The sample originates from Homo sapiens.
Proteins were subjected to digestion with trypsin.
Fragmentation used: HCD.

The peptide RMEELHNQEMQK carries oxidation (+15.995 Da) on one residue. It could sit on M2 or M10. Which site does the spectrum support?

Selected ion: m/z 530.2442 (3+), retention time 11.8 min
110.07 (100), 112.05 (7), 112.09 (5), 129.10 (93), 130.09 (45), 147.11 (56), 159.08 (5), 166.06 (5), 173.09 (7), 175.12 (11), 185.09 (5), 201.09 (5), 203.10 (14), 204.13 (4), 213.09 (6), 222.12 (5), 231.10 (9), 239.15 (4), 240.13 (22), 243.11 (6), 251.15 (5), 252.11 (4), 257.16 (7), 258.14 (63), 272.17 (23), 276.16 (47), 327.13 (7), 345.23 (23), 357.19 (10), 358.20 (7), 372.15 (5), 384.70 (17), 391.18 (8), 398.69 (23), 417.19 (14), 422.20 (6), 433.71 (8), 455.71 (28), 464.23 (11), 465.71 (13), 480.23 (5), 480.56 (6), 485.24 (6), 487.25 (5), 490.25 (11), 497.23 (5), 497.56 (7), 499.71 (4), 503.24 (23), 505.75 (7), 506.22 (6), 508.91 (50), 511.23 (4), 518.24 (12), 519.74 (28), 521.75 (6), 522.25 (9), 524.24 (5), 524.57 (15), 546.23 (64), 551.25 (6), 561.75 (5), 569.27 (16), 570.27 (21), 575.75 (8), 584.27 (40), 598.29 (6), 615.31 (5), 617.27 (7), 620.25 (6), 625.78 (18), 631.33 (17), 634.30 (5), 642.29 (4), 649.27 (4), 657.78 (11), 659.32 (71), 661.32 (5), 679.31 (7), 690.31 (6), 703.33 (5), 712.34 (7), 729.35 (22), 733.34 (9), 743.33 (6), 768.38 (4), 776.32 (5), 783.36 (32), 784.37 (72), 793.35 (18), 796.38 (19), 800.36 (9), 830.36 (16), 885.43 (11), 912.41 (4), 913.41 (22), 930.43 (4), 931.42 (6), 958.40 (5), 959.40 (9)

The peptide is RMEELHNQEM[Oxidation]QK, with the modification on M10. Putting the modification on M10 matches b4+ at 546.23, b9++ at 584.27 and b5+ at 659.32; putting it on M2 does not.

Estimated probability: 99%
Fragment annotation:
imm(H)	110.07
imm(R-NH3)	112.09
y1-H2O+	129.10
y1-NH3+	130.09
y1+	147.11
internal-NQ	243.11
internal-LH	251.15
internal-HN	252.11
y2-H2O+	257.16
y2-NH3+	258.14
internal-NQE	372.15
b6++	398.69
b3+	417.19
y3+	422.20
y7-CH4SO++	433.71
b7++	455.71
y7++	465.71
y4-CH4SO+	487.25
p-CH4SO+++	508.91
b8-NH3++	511.23
a4+	518.24
b8++	519.74
y8++	522.25
p-H2O+++	524.24
p-NH3+++	524.57
b4+	546.23
y4+	551.25
b9-NH3++	575.75
b9++	584.27
y5-CH4SO+	615.31
a5+	631.33
b5-NH3+	642.29
b10-NH3++	649.27
b10++	657.78
b5+	659.32
y5+	679.31
y6-CH4SO+	729.35
a6+	768.38
y6-NH3+	776.32
y6+	793.35
b6+	796.38
y7-H2O+	912.41
Apparently also in the isolation window: AERPDVDEK, charge 2, m/z 529.76; its peaks: b2+ 201.09, y2+ 276.16, b3+ 357.19, y3+ 391.18, y4+ 490.25, b5+ 569.27, b7+ 783.36